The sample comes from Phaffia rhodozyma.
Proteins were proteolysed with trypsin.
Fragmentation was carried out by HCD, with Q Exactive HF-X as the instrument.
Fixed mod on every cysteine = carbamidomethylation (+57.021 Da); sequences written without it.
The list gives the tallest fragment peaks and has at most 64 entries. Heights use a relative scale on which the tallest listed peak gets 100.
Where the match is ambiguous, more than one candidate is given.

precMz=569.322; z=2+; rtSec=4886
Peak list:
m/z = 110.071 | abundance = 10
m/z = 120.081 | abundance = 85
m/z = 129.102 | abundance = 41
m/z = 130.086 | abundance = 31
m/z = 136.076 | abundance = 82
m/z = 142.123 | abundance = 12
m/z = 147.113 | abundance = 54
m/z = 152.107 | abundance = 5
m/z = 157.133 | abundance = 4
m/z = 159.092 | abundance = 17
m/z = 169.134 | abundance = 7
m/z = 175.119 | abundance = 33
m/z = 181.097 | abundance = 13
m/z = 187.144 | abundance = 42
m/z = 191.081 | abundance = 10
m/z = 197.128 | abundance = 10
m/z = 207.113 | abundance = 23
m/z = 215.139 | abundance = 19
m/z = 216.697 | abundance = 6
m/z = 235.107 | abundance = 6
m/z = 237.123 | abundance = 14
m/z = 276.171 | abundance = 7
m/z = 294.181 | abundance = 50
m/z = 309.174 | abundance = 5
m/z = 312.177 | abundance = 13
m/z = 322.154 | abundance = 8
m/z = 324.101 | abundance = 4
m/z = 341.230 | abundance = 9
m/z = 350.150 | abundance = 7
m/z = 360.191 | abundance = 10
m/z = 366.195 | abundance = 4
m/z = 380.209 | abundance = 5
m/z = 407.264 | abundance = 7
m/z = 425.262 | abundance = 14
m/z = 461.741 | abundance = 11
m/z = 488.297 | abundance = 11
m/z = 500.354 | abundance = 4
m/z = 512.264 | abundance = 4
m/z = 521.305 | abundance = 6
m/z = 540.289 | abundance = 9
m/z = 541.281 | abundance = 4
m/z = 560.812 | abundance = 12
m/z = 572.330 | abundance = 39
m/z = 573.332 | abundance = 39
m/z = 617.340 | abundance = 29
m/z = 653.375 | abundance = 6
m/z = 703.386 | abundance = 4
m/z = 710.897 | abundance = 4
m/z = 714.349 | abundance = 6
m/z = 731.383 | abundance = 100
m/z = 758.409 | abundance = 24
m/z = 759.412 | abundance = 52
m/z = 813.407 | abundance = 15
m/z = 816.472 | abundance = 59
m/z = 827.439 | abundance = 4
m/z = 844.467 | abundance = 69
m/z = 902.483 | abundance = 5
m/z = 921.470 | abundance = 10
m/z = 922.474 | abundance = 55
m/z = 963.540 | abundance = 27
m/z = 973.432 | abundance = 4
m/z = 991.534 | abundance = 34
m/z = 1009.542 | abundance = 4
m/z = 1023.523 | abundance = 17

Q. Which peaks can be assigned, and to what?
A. y1 (147.11) | y2 (294.18) | y3 (407.26) | y4 (521.31) | b3 (341.23) | b4 (488.30) | b5 (617.34) | b5++ (309.17) | b6 (731.38) | b6++ (366.20) | b7 (844.47) | b8 (991.53) | y1-H2O (129.10) | y1-NH3 (130.09) | y2-H2O (276.17) | b6-NH3 (714.35) | b7-NH3 (827.44) | a6 (703.39) | a7 (816.47) | a8 (963.54) | precursor-NH3++ (560.81) | immonium F (120.08)

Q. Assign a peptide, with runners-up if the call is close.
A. RAIFENLFK
Chance of being right: 0.99
Probable second peptide in the scan: YCCLFFAR, charge 2, m/z 568.75; its peaks: y1 (175.12) | b2 (324.10) | y4 (540.29) | y5 (653.38) | y6 (813.41) | y7 (973.43)